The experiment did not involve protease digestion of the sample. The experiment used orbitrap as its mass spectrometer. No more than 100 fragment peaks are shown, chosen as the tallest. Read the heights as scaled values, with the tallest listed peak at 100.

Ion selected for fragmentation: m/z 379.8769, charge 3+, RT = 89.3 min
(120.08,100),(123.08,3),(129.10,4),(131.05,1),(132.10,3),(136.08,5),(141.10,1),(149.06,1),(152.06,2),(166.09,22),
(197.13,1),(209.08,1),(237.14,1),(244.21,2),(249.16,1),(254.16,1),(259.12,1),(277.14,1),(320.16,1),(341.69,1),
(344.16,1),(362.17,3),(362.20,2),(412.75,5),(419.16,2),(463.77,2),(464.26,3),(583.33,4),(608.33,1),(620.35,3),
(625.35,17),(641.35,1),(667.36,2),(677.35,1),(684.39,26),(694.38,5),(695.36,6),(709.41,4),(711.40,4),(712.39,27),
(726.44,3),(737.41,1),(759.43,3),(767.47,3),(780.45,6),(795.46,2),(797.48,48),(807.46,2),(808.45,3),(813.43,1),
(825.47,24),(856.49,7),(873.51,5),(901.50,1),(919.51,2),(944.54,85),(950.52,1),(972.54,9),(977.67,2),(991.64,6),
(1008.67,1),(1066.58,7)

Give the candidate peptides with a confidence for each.
  APRSGRSLFF: 99%

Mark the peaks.
imm. F 120.08, a2 141.10, y1 166.09, PR internal 254.16, b6-NH3 608.33, b6 625.35, PRSGRS internal 641.35, a7 684.39, b7-H2O 694.38, b7-NH3 695.36, b7 712.39, a8 797.48, b8-H2O 807.46, b8-NH3 808.45, y7 813.43, b8 825.47, a9 944.54, b9 972.54, y9 1066.58

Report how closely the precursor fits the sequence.
m/z calculated: 379.8770. Resulting error: -0.2 ppm.

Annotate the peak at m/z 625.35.
At m/z 625.35: b6, corresponding to the first 6 residues (APRSGR), charge 1+.

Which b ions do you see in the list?
b6, b7, b8 and b9.

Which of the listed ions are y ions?
y1, y7 and y9.